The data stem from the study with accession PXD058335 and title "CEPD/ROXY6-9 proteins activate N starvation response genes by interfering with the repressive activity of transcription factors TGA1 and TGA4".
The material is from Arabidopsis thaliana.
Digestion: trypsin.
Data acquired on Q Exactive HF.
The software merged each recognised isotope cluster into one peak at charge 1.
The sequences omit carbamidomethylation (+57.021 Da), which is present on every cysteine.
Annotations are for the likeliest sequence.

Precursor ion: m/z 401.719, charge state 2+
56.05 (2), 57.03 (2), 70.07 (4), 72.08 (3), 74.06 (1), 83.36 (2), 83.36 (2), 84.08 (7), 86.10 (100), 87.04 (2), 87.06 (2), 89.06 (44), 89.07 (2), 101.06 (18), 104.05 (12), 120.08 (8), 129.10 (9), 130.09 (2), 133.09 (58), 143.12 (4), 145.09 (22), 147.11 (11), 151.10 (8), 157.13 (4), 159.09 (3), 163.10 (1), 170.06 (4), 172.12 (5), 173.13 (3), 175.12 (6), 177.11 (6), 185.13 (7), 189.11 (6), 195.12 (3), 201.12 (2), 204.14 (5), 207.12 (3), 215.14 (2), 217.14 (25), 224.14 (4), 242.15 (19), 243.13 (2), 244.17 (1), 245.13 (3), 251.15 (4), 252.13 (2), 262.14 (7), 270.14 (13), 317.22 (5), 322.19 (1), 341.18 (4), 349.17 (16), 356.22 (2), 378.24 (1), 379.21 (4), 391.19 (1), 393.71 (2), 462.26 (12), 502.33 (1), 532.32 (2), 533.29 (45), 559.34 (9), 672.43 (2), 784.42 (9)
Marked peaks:
  84.08 immonium K-NH3
  86.10 immonium L/I
  129.10 y1-H2O
  130.09 y1-NH3
  147.11 y1
  242.15 a3
  252.13 b3-H2O
  262.14 y2
  270.14 b3
  341.18 b4
  349.17 y3
  462.26 y4
  533.29 y5
Peptide call: (+27.99)-AGIALSDK, favoured, 80%; something else, outside chance, 20%